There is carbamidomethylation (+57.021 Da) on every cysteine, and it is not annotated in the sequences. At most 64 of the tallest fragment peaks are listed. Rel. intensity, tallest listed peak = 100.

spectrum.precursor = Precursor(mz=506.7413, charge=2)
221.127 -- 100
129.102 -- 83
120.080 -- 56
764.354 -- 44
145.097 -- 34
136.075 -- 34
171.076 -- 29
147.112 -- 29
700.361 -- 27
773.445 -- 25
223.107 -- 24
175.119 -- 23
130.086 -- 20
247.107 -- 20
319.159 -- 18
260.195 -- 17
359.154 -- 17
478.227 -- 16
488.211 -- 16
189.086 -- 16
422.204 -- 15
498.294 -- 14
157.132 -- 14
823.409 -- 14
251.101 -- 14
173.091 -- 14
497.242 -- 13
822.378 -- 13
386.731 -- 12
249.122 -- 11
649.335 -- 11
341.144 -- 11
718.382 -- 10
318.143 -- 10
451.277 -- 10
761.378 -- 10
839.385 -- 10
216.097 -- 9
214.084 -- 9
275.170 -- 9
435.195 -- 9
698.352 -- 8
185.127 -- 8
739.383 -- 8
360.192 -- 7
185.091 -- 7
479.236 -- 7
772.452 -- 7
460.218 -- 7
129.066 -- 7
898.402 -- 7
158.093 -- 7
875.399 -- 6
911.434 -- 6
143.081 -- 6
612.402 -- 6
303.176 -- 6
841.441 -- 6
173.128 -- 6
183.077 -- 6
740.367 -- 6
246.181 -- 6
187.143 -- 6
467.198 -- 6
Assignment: TFDNIM[+15.9949]QK
Match probability: 99%
Modifications: oxidation on M6
Calculated monoisotopic mass: 1011.4695 Da
Precursor mass error: -1.5 ppm
Backbone bonds with an ion: 6 of 7
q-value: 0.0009
Organism: Caenorhabditis elegans
Neutral mass: 1011.468 Da
Order not fixed by the main ion series: N4-I5
Annotation: y1 +K (147.11), y2 +Q (275.17), y3 +M[+15.9949] (422.20), y5 +NI (649.34), y6 +D (764.35), y7 +F (911.43), b2 +TF (249.12), y1-H2O (129.10), y1-NH3 (130.09), y6-CH4SO (700.36), a2 (221.13), imm(F) (120.08)

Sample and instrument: The biological material was derived from Caenorhabditis elegans. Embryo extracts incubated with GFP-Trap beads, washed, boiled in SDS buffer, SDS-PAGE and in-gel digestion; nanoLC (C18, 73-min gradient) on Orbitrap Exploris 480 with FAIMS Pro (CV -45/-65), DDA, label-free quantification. The digesting enzyme was trypsin. Run on Orbitrap Exploris 480, fragmented with HCD.